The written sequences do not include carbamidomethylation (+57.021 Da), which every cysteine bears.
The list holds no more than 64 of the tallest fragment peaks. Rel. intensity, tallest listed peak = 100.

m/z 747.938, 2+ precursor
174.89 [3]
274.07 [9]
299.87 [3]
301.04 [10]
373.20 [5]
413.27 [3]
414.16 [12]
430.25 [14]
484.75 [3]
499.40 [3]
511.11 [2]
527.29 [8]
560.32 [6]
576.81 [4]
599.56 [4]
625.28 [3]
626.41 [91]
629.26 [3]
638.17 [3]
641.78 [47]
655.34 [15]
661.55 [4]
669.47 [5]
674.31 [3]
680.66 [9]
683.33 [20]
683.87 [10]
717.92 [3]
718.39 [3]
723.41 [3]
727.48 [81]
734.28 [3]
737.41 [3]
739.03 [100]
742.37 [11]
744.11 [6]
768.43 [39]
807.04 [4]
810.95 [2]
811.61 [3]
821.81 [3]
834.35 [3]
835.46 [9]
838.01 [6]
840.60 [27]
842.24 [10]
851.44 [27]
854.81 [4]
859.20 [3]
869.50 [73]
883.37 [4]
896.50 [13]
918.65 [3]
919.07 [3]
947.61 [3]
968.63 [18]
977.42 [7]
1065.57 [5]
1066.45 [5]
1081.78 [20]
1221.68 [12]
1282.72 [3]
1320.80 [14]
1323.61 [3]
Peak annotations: y2 at 274.07, y3 at 373.20, y4 at 430.25, y6 at 626.41, y7 at 727.48, y8 at 840.60, y9 at 968.63, y9(2+) at 484.75, y10 at 1081.78, b3 at 301.04, b4 at 414.16, b5 at 527.29, b6 at 655.34, b7 at 768.43, b8 at 869.50, b10 at 1065.57, b12 at 1221.68, b13 at 1320.80, y4-17 at 413.27, b6-17 at 638.17, b8-18 at 851.44, a5 at 499.40, prec-18(2+) at 739.03
Best hit: NDAILQLTPVGVVR, very strong, 99%
Modified residues: none; Calculated monoisotopic mass: 1493.8566 Da; Explained intensity: 70%; Backbone bonds with an ion: 10 of 13; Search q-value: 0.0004; Species: Desulfococcus multivorans

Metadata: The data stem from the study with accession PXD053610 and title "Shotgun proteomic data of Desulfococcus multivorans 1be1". Material from Desulfococcus multivorans DSM 2059 was analysed. Sample details: strain: 1be1 (DSM 2059); material: cells; extract: whole-cell lysate, tryptic digest (soluble proteins, shotgun). Protease used: trypsin. What were the spectra measured on? Bruker Daltonics amaZon series. Fragment tolerance: 0.5 m/z.